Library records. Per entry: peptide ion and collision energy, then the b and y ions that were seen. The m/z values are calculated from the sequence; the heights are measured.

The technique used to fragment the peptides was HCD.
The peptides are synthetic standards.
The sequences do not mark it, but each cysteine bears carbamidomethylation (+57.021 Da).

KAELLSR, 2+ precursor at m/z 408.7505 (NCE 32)
688.399 100 = y6
642.382 3 = b6
617.362 70 = y5
555.350 3 = b5
488.319 22 = y4
375.235 21 = y3
329.182 12 = b3
262.151 41 = y2
200.139 8 = b2
175.119 69 = y1

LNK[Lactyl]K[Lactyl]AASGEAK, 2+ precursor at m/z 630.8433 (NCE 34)
1147.595 10 = y10
1043.537 6 = b9
1033.552 40 = y9
857.473 1 = b7
833.436 75 = y8
770.441 1 = b6
699.404 3 = b5
633.320 100 = y7
628.366 4 = b4
574.301 7 = y10 2+
562.283 42 = y6
522.272 3 = b9 2+
517.280 24 = y9 2+
491.246 32 = y5
428.250 45 = b3
417.222 1 = y8 2+
404.214 15 = y4
350.205 1 = b5 2+
347.193 3 = y3
228.134 14 = b2
218.150 36 = y2
147.113 10 = y1

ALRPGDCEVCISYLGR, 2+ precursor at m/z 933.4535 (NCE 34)
1525.677 83 = y13
1428.625 5 = y12
1371.603 6 = y11
1256.576 100 = y10
1096.546 6 = y9
967.503 24 = y8
868.435 18 = y7
763.342 41 = y13 2+
708.404 9 = y6
595.320 17 = y5
508.288 6 = y4
345.224 7 = y3
232.140 12 = y2
175.119 42 = y1

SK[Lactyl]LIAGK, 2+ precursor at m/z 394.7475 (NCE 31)
701.456 9 = y6
642.382 1 = b6
585.361 1 = b5
514.324 4 = b4
501.340 100 = y5
401.239 33 = b3
388.255 39 = y4
351.231 9 = y6 2+
288.155 66 = b2
275.171 72 = y3
204.134 44 = y2
147.113 21 = y1

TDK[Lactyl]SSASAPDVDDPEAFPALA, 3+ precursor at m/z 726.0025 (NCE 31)
1587.666 2 = b15
1361.570 7 = b13
1246.543 3 = b12
1032.448 7 = b10
980.463 1 = y19 2+
930.457 63 = y9
903.389 1 = b17 2+
829.855 1 = b16 2+
820.368 25 = b8
815.430 11 = y8
794.336 3 = b15 2+
749.331 12 = b7
729.815 1 = b14 2+
718.377 25 = y7
662.299 14 = b6
591.262 12 = b5
566.262 12 = b11 2+
518.297 22 = y5
504.230 59 = b4
417.198 32 = b3
371.229 100 = y4
274.176 8 = y3
203.139 50 = y2

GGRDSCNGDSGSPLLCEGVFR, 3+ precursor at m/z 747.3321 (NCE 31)
1493.705 1 = y14
1473.639 1 = b15
1436.684 1 = y13
1360.555 4 = b14
1321.657 2 = y12
1234.625 4 = y11
1177.603 5 = y10
1150.418 23 = b12
1090.571 100 = y9
1063.386 8 = b11
1006.364 6 = b10
993.519 22 = y8
919.332 13 = b9
880.435 36 = y7
804.305 5 = b8
767.350 46 = y6
737.323 5 = b15 2+
680.781 3 = b14 2+
661.332 5 = y12 2+
633.241 5 = b6
624.239 2 = b13 2+
607.320 20 = y5
575.713 1 = b12 2+
545.789 38 = y9 2+
532.197 4 = b11 2+
503.686 3 = b10 2+
497.263 2 = y8 2+
478.277 19 = y4
473.210 7 = b5
460.170 3 = b9 2+
440.721 1 = y7 2+
421.256 3 = y3
402.656 1 = b8 2+
386.178 3 = b4
384.179 3 = y6 2+
322.187 17 = y2
304.164 1 = y5 2+
271.151 5 = b3
175.119 13 = y1
115.050 1 = b2

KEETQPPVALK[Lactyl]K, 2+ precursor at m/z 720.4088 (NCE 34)
1311.715 9 = y11
1293.705 5 = b11
1182.673 10 = y10
1093.589 14 = b10
1053.630 8 = y9
980.505 10 = b9
952.583 2 = y8
909.468 5 = b8
824.524 100 = y7
810.399 1 = b7
727.471 12 = y6
713.346 3 = b6
656.361 2 = y11 2+
647.356 1 = b11 2+
630.419 1 = y5
616.294 15 = b5
531.350 13 = y4
490.756 1 = b9 2+
488.235 3 = b4
460.313 9 = y3
455.237 1 = b8 2+
412.766 2 = y7 2+
405.703 1 = b7 2+
387.187 6 = b3
364.239 1 = y6 2+
357.177 2 = b6 2+
347.229 26 = y2
258.145 5 = b2
147.113 8 = y1